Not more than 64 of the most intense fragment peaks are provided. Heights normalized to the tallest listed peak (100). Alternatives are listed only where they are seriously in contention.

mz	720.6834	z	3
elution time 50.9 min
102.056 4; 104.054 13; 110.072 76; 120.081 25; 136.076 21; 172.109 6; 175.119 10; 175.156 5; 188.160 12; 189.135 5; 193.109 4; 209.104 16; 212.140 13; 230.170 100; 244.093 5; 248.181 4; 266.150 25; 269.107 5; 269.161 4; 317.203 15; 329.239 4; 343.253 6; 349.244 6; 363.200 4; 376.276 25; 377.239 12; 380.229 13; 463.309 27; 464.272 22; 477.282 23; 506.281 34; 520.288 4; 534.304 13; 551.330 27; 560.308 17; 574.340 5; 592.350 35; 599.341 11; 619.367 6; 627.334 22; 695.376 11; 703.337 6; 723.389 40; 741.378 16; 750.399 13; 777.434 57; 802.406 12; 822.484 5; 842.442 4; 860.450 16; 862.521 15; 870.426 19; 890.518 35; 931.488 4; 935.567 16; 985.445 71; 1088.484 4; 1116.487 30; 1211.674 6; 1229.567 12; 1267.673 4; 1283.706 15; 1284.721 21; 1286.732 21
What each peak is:
  376.276 y1 +K[TMT6plex]
  463.309 y2 +S
  592.350 y3 +E
  723.389 y4 +M
  860.450 y5 +H
  931.488 y6 +A
  317.203 b1 +[TMT6plex]-S
  464.272 b2 +F
  627.334 b3 +Y
  741.378 b4 +N
  870.426 b5 +E
  985.445 b6 +D
  1116.487 b7 +M
  1229.567 b8 +I
  574.340 y3-H2O
  842.442 y5-H2O
  599.341 a3
  209.104 AH internal
  244.093 NE internal
  269.107 HM internal
  102.056 imm E
  104.054 imm M
  110.072 imm H
  120.081 imm F
  136.076 imm Y
  230.170 tag ion
Plausible peptides: {"[TMT6plex]-SFYNEDMIAHMESK[TMT6plex]": "99%"}
Calculated mass: 2159.0433 Da
Precursor error: -6.9 ppm
Share of listed intensity explained: 56%
Bond coverage: 13 of 13
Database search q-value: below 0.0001
Protein: A kinase (PRKA) anchor protein 8-like (akap8l, A0A0H2UKW6)
Residues: 379-392
Protein's organism: Danio rerio

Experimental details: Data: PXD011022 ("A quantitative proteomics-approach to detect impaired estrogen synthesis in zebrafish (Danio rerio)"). Species of origin: Danio rerio. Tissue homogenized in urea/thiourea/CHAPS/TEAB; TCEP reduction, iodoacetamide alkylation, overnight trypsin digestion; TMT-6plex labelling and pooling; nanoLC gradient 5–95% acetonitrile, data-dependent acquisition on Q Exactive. Conditions of this sample: material: testis; time: 21 days exposure. Digest: trypsin. Run on Q Exactive.